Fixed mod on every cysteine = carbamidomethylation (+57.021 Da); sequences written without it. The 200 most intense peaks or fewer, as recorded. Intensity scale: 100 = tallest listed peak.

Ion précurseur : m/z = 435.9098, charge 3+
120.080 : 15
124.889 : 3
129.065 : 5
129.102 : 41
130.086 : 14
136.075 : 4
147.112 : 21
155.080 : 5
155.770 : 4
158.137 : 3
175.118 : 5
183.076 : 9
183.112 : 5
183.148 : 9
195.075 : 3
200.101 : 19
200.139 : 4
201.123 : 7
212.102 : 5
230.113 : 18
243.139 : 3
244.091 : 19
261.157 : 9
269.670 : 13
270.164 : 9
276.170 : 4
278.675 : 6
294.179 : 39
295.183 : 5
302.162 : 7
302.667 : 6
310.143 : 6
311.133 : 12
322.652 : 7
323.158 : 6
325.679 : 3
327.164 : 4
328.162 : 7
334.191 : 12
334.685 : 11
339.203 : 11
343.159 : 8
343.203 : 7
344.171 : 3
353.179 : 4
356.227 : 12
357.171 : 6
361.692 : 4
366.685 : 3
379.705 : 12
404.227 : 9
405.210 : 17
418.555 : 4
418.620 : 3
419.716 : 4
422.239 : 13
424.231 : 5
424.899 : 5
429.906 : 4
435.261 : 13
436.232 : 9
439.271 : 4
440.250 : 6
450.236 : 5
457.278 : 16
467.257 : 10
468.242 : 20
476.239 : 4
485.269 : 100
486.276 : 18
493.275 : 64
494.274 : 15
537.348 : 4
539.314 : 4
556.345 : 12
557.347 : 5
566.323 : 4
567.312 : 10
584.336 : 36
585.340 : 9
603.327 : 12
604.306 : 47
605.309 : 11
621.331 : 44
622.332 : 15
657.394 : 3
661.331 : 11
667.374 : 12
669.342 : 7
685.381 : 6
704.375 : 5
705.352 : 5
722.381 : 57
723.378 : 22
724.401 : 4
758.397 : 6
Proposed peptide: KINEVTQAQFK (very high)
Modifications: none
Share of listed intensity explained: 74%
Cleavages seen: 8 of 10
Protein: Ectopic P granules protein 2 (epg-2, Q95XR4)
Order not shown by the fragments: K1-N3
Assignments: 485.269: b4, 493.275: y4, 722.381: y6, 604.306: y5-17, 621.331: y5, 129.102: y1-18, 294.179: y2, 584.336: b5, 723.378: y6 isotope, 147.112: y1, 468.242: b4-17, 244.091: internal NE, 200.101: internal QA, 230.113: internal TQ, 486.276: b4 isotope, 405.210: y3-17, 622.332: y5 isotope, 494.274: y4 isotope, 120.080: imm. F, 130.086: y1-17, 422.239: y3, 556.345: a5, 356.227: b3, 667.374: b6-18, 334.191: b6-18^2, 339.203: b3-17, 605.309: y5-17 isotope, 334.685: b6-17^2, 567.312: b5-17, 467.257: b4-18, 585.340: b5 isotope, 404.227: y3-18, 343.159: internal NEV, 328.162: internal QAQ, 201.123: internal VT, 685.381: b6, 183.112: internal VT-18, 705.352: y6-17, 295.183: y2 isotope, 557.347: a5 isotope, 704.375: y6-18, 212.102: internal TQ-18, 566.323: b5-18, 276.170: y2-18, 429.906: prec-18^3, 353.179: y6-17^2, 361.692: y6^2, 243.139: b4^2, 657.394: a6

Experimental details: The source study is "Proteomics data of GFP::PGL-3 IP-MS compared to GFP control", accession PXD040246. The sample is from Caenorhabditis elegans. Experimental condition: material: embryos; treatment: heat stress (26 °C); extract: GFP-Trap immunoprecipitation. Enzymatic digestion was performed using trypsin. Instrument and fragmentation method: Orbitrap Exploris 480, HCD.